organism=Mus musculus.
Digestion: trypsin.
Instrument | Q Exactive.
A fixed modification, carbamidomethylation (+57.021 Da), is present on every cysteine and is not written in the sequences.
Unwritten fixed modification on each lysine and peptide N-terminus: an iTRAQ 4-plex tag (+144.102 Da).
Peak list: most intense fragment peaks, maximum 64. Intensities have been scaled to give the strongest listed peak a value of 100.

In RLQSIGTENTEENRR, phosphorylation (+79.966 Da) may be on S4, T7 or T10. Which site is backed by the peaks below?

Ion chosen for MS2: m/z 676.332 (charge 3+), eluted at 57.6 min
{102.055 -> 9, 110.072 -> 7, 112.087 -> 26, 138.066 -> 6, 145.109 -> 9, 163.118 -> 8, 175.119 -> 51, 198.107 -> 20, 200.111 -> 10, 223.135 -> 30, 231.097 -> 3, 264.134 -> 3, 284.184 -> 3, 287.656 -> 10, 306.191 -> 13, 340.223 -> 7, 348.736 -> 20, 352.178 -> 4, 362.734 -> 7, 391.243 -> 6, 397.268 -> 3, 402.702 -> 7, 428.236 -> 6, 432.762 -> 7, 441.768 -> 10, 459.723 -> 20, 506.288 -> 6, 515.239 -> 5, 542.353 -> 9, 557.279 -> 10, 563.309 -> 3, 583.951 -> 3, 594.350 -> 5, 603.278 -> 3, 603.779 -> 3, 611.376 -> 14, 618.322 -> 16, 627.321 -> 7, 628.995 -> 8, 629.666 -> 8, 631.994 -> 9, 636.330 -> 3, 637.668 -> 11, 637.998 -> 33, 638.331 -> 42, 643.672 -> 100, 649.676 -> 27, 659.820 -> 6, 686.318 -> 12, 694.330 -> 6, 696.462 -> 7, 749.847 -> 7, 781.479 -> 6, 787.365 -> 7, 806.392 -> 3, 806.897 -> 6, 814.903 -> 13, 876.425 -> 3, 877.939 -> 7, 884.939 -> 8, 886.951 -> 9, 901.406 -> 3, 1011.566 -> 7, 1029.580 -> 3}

The site that agrees with y10++ at 603.278 and y11++ at 659.820 is S4 and not T7. Placement on S4 fits y6++ at 402.702, y7++ at 459.723 and y11++ at 659.820; placement on T10 does not. Assigned site S4: RLQS(+79.97)IGTENTEENRR.

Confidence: near certain, 99%
Ion assignments: 175.12 (y1), 223.14 (y3++), 287.66 (y4++), 352.18 (y5++), 402.70 (y6++), 459.72 (y7++), 603.28 (y10++), 659.82 (y11++), 542.35 (b3), 428.24 (y3-NH3), 557.28 (y4-NH3), 686.32 (y5-NH3), 787.37 (y6-NH3), 901.41 (y7-NH3), 515.24 (y8-H2O++), 694.33 (y12-H3PO4++), 814.90 (y14-H3PO4++), 397.27 (b2-NH3), 611.38 (b4-H3PO4), 306.19 (b4-H3PO4++), 362.73 (b5-H3PO4++), 781.48 (b6-H3PO4), 391.24 (b6-H3PO4++), 441.77 (b7-H3PO4++), 1011.57 (b8-H3PO4), 506.29 (b8-H3PO4++), 563.31 (b9-H3PO4++), 603.78 (b9-NH3++), 643.67 (precursor-H3PO4+++), 231.10 (int. TE), 102.06 (immonium E), 112.09 (immonium R-NH3), 145.11 (tag ion)